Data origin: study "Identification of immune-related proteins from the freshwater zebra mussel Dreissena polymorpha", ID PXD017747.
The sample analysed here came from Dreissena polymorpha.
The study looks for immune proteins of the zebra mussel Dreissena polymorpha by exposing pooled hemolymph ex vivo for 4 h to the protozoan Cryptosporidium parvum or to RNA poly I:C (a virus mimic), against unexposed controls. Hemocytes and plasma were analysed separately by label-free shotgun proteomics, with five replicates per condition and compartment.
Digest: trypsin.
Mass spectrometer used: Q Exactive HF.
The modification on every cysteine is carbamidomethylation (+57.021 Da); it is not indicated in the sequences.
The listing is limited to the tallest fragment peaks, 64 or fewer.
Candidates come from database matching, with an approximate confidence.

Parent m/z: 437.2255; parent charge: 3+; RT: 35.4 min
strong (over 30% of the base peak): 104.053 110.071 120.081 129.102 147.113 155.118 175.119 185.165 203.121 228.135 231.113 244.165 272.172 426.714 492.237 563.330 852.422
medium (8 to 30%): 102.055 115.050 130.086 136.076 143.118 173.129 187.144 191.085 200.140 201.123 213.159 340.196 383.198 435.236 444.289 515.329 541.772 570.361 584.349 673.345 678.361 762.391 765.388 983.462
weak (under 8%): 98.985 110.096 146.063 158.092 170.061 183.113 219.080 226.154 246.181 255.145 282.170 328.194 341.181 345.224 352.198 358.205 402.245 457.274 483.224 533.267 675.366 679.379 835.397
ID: GGLVMSSDKYPR
Confidence in the match: 0.99
Elemental formula: C56H92N16O18S
Error: +3.8 ppm
Matched intensity: 48%
Cleavages seen: 10 of 11
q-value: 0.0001
From protein: Uncharacterized protein (DPMN_120487, A0A9D4GJW0)
Residues: 475-486
Measured neutral mass: 1308.655 Da
Explained peaks: imm(M) at 104.05, b2 at 115.05, imm(Y) at 136.08, y1-NH3 at 158.09, y1 at 175.12, int. LV-CO at 185.17, int. MS-CO at 191.09, a3 at 200.14, int. LV at 213.16, int. MS at 219.08, b3 at 228.14, y2-NH3 at 255.15, y2 at 272.17, y4 2+ at 282.17, y6 2+ at 383.20, y7 2+ at 426.71, y3 at 435.24, y8 2+ at 492.24, y9 2+ at 541.77, y4 at 563.33, y5 at 678.36, y6 at 765.39, y7-NH3 at 835.40, y7 at 852.42, y8 at 983.46